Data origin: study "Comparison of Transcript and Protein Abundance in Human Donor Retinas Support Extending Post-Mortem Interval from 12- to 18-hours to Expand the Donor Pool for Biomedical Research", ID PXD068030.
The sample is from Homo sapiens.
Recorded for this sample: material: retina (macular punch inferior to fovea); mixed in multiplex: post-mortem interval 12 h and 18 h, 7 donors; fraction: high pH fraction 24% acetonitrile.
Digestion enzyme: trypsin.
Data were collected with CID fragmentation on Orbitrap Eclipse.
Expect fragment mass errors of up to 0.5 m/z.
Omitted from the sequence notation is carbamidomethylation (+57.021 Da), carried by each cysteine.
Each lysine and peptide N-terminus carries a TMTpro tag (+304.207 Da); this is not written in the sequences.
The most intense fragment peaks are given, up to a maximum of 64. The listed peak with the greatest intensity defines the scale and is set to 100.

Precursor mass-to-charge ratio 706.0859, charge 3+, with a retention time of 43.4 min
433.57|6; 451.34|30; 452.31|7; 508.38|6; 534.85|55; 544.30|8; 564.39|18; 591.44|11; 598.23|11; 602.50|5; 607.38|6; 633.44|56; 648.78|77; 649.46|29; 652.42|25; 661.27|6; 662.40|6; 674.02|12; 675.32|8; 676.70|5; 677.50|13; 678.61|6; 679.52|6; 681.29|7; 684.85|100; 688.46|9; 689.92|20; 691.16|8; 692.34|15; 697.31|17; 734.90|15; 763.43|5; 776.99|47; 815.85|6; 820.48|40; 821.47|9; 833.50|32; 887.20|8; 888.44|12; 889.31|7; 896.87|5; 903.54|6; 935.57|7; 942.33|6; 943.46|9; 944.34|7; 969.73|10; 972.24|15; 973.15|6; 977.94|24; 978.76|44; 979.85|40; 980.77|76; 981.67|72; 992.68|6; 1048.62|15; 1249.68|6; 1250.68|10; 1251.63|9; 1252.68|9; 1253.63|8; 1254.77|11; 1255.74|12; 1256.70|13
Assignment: KESDLN[+0.9840]GAQIK (0.99)
Chemical formula: C74[13C]21H161N17[15N]6O29 | Calculated mass: 2115.2357 Da | Precursor mass error: +0.1 ppm | Protein match: Lamin-B1 (LMNB1, P20700) | Location: 124-134 | Protein's organism: Homo sapiens | Stretches of unproven order: K1-E2, S3-D4
What each peak is: b6(2+) (648.78); b4(2+) (534.85); b9(2+) (776.99); y5 (820.48); b10(2+) (833.50); y1 (451.34); y2 (564.39); y3 (692.34); y7 (1048.62); b7(2+) (677.50); b5(2+) (591.44); y9 (1250.68); y5 M+1 (821.47); y9 M+1 (1251.63); y1 M+1 (452.31); y4 (763.43)